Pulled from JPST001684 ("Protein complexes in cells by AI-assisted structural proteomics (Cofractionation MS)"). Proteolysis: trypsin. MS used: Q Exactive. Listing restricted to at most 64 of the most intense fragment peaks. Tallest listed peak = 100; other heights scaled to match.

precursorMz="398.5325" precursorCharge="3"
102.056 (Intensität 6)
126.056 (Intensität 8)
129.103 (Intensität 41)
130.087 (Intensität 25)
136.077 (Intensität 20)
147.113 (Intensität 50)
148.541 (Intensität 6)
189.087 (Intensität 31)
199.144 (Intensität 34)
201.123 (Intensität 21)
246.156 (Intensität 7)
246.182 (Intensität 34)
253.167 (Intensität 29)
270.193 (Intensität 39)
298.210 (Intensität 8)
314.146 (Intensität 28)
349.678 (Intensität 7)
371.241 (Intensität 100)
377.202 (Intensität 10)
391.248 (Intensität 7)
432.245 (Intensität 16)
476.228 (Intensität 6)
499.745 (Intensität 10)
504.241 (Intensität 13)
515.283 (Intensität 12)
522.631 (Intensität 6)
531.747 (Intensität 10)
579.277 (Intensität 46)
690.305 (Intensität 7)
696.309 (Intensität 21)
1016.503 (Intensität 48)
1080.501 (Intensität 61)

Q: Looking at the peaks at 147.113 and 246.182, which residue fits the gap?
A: A residue mass of 99.068, that of valine (V), matches the observed gap of 99.069.

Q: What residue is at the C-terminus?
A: That is lysine (K).

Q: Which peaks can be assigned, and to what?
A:
m/z 102.056: E immonium
m/z 129.103: y1-H2O
m/z 130.087: y1-NH3
m/z 147.113: y1
m/z 246.182: y2
m/z 371.241: a3
m/z 377.202: parent-CH4SO+++
m/z 432.245: y4
m/z 476.228: y8++
m/z 515.283: y5-CH4SO
m/z 531.747: y9-H2O++
m/z 579.277: y5
m/z 1016.503: y9-CH4SO
m/z 1080.501: y9

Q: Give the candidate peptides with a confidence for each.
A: IERDTM[Oxidation]GEVK (0.99)

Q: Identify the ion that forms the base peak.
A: m/z 371.241 represents a3, namely the first 3 residues (IER), charge 1+, minus CO.

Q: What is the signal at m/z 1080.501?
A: The ion observed at m/z 1080.501 is y9. It represents the last 9 residues (ERDTMGEVK), charge 1+.

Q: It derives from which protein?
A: Fumarate hydratase class II (fumC, P07343), residues 5 to 14.